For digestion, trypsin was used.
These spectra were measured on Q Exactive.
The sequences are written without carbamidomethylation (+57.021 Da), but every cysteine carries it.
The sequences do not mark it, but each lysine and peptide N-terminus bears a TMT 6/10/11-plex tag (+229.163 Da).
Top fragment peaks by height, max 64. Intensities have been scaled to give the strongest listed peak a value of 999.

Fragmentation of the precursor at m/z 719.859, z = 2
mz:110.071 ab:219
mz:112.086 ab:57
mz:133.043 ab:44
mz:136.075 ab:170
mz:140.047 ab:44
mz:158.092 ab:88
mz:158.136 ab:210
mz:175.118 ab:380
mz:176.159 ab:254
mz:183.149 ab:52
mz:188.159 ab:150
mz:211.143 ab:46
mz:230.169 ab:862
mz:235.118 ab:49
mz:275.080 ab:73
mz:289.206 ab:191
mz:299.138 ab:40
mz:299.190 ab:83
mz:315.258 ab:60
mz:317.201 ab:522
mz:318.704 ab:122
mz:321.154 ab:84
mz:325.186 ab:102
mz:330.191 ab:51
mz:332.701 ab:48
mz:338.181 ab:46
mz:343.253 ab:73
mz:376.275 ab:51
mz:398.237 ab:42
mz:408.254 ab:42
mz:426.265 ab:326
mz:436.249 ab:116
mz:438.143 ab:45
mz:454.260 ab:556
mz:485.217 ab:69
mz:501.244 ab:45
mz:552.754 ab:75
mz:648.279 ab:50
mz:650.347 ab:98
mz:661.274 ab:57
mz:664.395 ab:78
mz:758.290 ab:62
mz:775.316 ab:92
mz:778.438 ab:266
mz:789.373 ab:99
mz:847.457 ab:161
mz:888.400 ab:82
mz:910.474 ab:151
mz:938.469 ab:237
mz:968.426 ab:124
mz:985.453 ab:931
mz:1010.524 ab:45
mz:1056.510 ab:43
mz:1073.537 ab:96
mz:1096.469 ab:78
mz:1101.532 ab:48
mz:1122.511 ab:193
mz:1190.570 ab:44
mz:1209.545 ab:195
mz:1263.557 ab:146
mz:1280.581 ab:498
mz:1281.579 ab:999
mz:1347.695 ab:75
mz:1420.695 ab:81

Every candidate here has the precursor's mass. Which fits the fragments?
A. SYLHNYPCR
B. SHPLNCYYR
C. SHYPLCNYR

The answer is SHPLNCYYR, option B.

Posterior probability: 0.99
Fragment annotation: 110.071 = imm(H) | 112.086 = imm(R-NH3) | 133.043 = imm(C(cam)) | 136.075 = imm(Y) | 158.092 = y1-NH3+ | 175.118 = y1+ | 183.149 = PL-CO internal | 211.143 = PL internal | 230.169 = intact tag | 235.118 = HP internal | 275.080 = NC internal | 289.206 = a1+ | 317.201 = b1+ | 321.154 = y2-NH3+ | 325.186 = PLN internal | 332.701 = b4++ | 338.181 = y2+ | 426.265 = a2+ | 436.249 = b2-H2O+ | 438.143 = NCY internal | 454.260 = b2+ | 485.217 = PLNC internal | 501.244 = y3+ | 648.279 = PLNCY internal | 661.274 = y4+ | 664.395 = b4+ | 758.290 = y5-NH3+ | 775.316 = y5+ | 778.438 = b5+ | 888.400 = y6+ | 910.474 = a6+ | 938.469 = b6+ | 968.426 = y7-NH3+ | 985.453 = y7+ | 1073.537 = a7+ | 1101.532 = b7+ | 1122.511 = y8+